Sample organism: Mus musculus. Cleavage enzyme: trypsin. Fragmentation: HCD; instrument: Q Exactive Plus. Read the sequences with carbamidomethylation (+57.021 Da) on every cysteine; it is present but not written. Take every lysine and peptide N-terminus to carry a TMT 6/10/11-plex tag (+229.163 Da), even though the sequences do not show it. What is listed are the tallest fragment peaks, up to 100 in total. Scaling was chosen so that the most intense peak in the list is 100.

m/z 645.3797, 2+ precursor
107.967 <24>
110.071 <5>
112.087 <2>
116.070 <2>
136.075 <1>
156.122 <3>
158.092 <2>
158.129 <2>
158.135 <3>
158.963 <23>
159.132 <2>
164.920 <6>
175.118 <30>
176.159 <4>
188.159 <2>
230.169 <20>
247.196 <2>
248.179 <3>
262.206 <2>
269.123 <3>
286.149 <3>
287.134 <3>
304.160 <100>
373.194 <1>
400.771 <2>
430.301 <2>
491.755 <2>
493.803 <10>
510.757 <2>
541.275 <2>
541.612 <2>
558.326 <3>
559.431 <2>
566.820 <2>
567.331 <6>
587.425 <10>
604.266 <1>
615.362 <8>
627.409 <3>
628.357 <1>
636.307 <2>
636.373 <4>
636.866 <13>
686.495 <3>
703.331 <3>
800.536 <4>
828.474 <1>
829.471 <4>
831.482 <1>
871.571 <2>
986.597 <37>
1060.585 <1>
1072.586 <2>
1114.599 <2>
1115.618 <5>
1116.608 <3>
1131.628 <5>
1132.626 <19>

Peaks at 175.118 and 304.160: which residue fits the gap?
Here the gap is 129.042, a match for glutamate (E) with its residue mass of 129.043.

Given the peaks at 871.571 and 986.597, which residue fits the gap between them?
The match is aspartate (D): gap 115.026, residue mass 115.027.

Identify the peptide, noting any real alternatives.
KVNADER (99%)

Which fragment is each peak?
ion	m/z
y1	175.118
y2	304.160
y5	604.266
y6	703.331
b1	587.425
b2	686.495
b3	800.536
b4	871.571
b5	986.597
b5 2+	493.803
b6 2+	558.326
y1-NH3	158.092
y2-H2O	286.149
y2-NH3	287.134
a1	559.431
precursor-H2O 2+	636.373
precursor-NH3 2+	636.866
immonium R-NH3	112.087
tag ion	230.169

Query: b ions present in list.
b1, b2, b3, b4, b5 and b6.

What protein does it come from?
Phosphatidylinositol 4,5-bisphosphate 3-kinase catalytic subunit delta isoform (Pik3cd, O35904), residues 332 to 338 (shared; other genes: 1).

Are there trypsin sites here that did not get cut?
1, C-terminal to K1.